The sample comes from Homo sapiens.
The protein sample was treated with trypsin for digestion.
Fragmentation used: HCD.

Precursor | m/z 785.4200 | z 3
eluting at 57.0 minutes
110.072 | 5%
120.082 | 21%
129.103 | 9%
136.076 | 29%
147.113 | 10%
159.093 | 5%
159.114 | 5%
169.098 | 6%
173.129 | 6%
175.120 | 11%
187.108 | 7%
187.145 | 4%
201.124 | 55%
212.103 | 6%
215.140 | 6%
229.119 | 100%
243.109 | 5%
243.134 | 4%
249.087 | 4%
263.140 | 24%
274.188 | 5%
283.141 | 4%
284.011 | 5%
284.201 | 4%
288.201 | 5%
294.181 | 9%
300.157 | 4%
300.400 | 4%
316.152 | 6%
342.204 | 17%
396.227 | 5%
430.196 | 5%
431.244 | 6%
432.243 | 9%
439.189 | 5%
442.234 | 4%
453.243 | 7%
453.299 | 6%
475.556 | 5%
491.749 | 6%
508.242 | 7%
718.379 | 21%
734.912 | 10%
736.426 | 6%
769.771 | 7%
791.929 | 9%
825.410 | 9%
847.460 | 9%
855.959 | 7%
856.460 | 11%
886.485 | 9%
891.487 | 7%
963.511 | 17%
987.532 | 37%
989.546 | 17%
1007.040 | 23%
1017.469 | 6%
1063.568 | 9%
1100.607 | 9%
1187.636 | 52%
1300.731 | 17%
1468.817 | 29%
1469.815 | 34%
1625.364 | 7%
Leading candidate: VELSDVQNPAISITENVLHFK selected as M+1
Conf.: low
Competing matches: VELSDVQ(+0.98)NPAISITENVLHFK (very low); VELSDVQN(+0.98)PAISITENVLHFK (very low)
Organism: Homo sapiens | Neutral mass: 2353.238 Da (M+1 peak)
Labelled peaks under the best match:
  110.07 imm. H
  120.08 imm. F
  129.10 y1-H2O
  147.11 y1
  169.10 internal PA
  187.15 internal IT-CO
  201.12 a2
  212.10 internal NP
  215.14 internal IT
  229.12 b2
  243.11 internal QN
  243.13 internal EL
  283.14 internal NPA
  294.18 y2
  316.15 internal LSD
  342.20 b3
  396.23 internal NPAI
  430.20 internal SDVQ
  431.24 y3
  734.91 y13^2+
  791.93 y14^2+
  847.46 y15-NH3^2+
  855.96 y15^2+
  856.46 y15^2+ isotope
  886.49 y7
  987.53 y8
  1100.61 y9
  1187.64 y10
  1300.73 y11
  1468.82 y13
  1469.82 y13 isotope